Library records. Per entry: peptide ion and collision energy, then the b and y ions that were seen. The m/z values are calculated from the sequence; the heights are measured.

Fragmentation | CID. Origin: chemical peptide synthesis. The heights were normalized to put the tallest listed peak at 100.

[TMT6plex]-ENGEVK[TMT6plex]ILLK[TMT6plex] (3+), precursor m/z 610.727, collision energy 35
358.268 | 2 [y4 2+]; 359.213 | 14 [b1]; 376.276 | 49 [y1]; 473.256 | 12 [b2]; 489.360 | 43 [y2]; 530.277 | 8 [b3]
536.897 | 16 [y5 2+]; 558.327 | 100 [b6 2+]; 586.431 | 63 [y6 2+]; 602.444 | 55 [y3]; 614.869 | 15 [b7 2+]; 650.952 | 8 [y7 2+]
659.320 | 36 [b4]; 671.411 | 74 [b8 2+]; 679.463 | 21 [y8 2+]; 715.528 | 31 [y4]; 727.953 | 61 [b9 2+]; 736.484 | 60 [y9 2+]
758.388 | 16 [b5]; 1072.786 | 3 [y5]; 1115.646 | 1 [b6]; 1228.730 | 2 [b7]; 1300.897 | 2 [y7]; 1341.814 | 2 [b8]

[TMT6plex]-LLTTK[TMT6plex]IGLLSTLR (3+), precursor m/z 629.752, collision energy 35
288.203 | 2 [y2]; 295.187 | 1 [y5 2+]; 343.254 | 28 [b1]; 389.251 | 2 [y3]; 456.338 | 22 [b2]; 476.283 | 11 [y4]
508.349 | 42 [b5 2+]; 557.386 | 9 [b3]; 564.891 | 34 [b6 2+]; 589.367 | 12 [y5]; 593.402 | 48 [b7 2+]; 615.411 | 100 [y9 2+]
649.944 | 45 [b8 2+]; 658.434 | 6 [b4]; 665.935 | 19 [y10 2+]; 702.451 | 8 [y6]; 706.486 | 48 [b9 2+]; 716.458 | 49 [y11 2+]
750.002 | 20 [b10 2+]; 759.472 | 36 [y7]; 773.000 | 93 [y12 2+]; 800.526 | 30 [b11 2+]; 857.068 | 26 [b12 2+]; 872.556 | 17 [y8]
1015.692 | 1 [b5]; 1128.776 | 1 [b6]; 1229.814 | 1 [y9]; 1330.862 | 1 [y10]

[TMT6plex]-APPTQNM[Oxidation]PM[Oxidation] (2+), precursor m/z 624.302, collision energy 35
263.106 | 53 [y2]; 301.207 | 25 [b1]; 410.141 | 6 [y3]; 524.184 | 9 [y4]; 596.361 | 19 [b4]; 724.419 | 9 [b5]
838.462 | 6 [b6]; 947.396 | 25 [y8]; 985.497 | 100 [b7]; 1082.550 | 3 [b8]